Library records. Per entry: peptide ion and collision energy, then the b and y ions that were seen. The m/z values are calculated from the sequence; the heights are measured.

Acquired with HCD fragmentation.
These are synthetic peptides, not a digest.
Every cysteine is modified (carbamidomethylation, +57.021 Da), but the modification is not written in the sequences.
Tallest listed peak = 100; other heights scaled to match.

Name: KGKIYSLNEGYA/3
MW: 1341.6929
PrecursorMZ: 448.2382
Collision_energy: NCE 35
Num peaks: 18
186.124 19 b2
253.118 100 y2
295.687 3 b5(2+)
314.219 31 b3
339.203 7 b6(2+)
395.745 20 b7(2+)
427.303 31 b4
452.766 84 b8(2+)
517.287 36 b9(2+)
545.798 88 b10(2+)
579.295 3 y10(2+)
590.366 39 b5
627.330 3 b11(2+)
677.398 34 b6
790.482 57 b7
904.525 22 b8
1033.568 3 b9
1090.589 51 b10

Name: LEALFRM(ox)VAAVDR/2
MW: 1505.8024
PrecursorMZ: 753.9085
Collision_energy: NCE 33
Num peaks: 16
175.119 100 y1
243.134 26 b2
290.146 3 y2
314.171 27 b3
389.214 2 y3
427.255 6 b4
460.251 6 y4
524.286 1 b9(2+)
531.289 12 y5
630.357 11 y6
632.845 25 y11(2+)
730.425 8 b6
777.392 5 y7
1047.566 2 b9
1118.603 7 b10
1332.698 15 b12

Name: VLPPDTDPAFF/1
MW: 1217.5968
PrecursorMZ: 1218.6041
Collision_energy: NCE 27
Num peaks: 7
313.155 1 y2
481.245 6 y4
738.367 2 b7
906.457 2 b9
909.399 3 y8
1006.452 100 y9
1053.525 4 b10